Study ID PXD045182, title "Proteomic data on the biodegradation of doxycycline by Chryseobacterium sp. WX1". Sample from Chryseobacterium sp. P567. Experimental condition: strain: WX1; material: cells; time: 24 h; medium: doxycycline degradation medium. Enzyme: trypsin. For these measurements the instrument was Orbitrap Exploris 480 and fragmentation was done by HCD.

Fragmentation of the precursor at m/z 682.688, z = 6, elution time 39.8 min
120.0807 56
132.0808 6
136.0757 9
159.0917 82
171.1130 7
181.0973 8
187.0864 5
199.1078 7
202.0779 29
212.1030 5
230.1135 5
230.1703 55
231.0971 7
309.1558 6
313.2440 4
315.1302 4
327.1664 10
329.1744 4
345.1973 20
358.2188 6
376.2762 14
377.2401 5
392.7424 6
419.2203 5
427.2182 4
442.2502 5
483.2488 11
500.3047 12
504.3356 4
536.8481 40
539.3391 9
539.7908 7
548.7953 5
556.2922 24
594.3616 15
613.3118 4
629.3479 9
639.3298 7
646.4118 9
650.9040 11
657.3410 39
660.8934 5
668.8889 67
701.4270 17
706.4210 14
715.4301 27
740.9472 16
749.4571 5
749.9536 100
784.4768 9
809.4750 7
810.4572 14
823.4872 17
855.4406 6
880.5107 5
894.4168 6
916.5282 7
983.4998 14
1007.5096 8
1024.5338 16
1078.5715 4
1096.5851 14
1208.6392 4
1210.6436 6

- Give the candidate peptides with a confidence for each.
  (tmt)-DPNTPTQIWTQGETESSSAWFPTIDK(tmt)PNQK(tmt) (very high)

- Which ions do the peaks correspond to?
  {"376.2762": "y1", "504.3356": "y2", "715.4301": "y4", "358.2188": "y4^2", "536.8481": "y5^2", "594.3616": "y6^2", "650.9040": "y7^2", "701.4270": "y8^2", "749.9536": "y9^2", "500.3047": "y9^3", "823.4872": "y10^2", "916.5282": "y11^2", "345.1973": "b1", "442.2502": "b2", "556.2922": "b3", "657.3410": "b4", "855.4406": "b6", "983.4998": "b7", "1096.5851": "b8", "740.9472": "y9-18^2", "639.3298": "b4-18", "1078.5715": "b8-18", "629.3479": "a4", "171.1130": "internal TP-28", "181.0973": "internal TP-18", "199.1078": "internal TP", "212.1030": "internal PN", "230.1135": "internal TQ", "231.0971": "internal ET", "309.1558": "internal PTQ-18", "315.1302": "internal QGE", "327.1664": "internal PTQ", "427.2182": "internal PTID", "784.4768": "internal PTIDK(tmt)", "120.0807": "immonium F", "159.0917": "immonium W", "230.1703": "tag ion"}

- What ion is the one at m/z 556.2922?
  mz=556.2922; ion=b3; description=the first 3 residues (DPN), charge 1+

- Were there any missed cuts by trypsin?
  No missed sites.

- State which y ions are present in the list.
  y1, y2, y4, y5, y6, y7, y8, y9, y10 and y11.

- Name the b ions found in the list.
  b1, b2, b3, b4, b6, b7 and b8.